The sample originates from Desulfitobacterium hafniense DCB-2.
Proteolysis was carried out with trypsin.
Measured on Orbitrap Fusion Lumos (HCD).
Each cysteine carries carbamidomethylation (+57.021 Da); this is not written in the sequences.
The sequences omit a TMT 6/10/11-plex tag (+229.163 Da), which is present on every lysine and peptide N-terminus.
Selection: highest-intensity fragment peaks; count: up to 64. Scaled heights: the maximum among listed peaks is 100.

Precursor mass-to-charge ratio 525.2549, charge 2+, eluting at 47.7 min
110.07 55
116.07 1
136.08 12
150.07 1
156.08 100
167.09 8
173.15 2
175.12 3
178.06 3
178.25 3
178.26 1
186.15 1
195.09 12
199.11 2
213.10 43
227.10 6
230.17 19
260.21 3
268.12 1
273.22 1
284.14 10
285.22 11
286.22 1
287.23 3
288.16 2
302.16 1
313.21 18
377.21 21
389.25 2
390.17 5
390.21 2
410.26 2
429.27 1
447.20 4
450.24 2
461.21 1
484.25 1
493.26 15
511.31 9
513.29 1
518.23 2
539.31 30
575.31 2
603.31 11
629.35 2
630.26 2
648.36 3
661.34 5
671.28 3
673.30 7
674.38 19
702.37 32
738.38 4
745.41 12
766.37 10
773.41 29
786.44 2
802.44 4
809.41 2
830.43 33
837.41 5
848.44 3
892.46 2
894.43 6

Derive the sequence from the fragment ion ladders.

The precursor appears at m/z 525.2549 with charge 2+; its neutral mass is 1048.495 Da.

y-ion ladder, read starting at the C-terminus, from H2O plus a proton (19.018):
y1 156.08: +137.06 = H
y2 213.10: +57.02 = G
y3 284.14: +71.04 = A
y4 447.20: +163.06 = Y
y6 673.30: +226.10 = possibly E + P
Subtract the last y ion from the whole peptide (MH+): 376.20 = M(+15.99) with the terminal +229.16

b-ion series, N-terminus onward, starting at 1.007 (a proton):
b1 377.21: +376.20 = M(+15.99) with the terminal +229.16
b3 603.31: +226.10 = possibly E + P
b4 766.37: +163.06 = Y
b5 837.41: +71.04 = A
b6 894.43: +57.02 = G
Final b -> MH+ less water: 137.06 = H

The steps fix M(+15.99){226.10}YAGH, where a mass stands for residues that they leave open.

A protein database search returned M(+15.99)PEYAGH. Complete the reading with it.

PE accounts for the 226.10 gap (calc. 226.095).
Whole peptide: calculated 1048.485 Da, measured 1048.495.

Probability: 0.98
Assigned peaks: y1 = 156.08, y2 = 213.10, y3 = 284.14, y4 = 447.20, y6 = 673.30, b1 = 377.21, b3 = 603.31, b4 = 766.37, b5 = 837.41, b6 = 894.43, y2-H2O = 195.09, b2-CH4SO = 410.26, b3-CH4SO = 539.31, b4-CH4SO = 702.37, b5-CH4SO = 773.41, b6-CH4SO = 830.43, a3 = 575.31, a4 = 738.38, a5 = 809.41, precursor-CH4SO++ = 493.26, int. PE-CO = 199.11, int. PE = 227.10, int. PEY = 390.17, int. PEYA = 461.21, int. PEYAG = 518.23, imm H = 110.07, imm Y = 136.08, whole tag = 230.17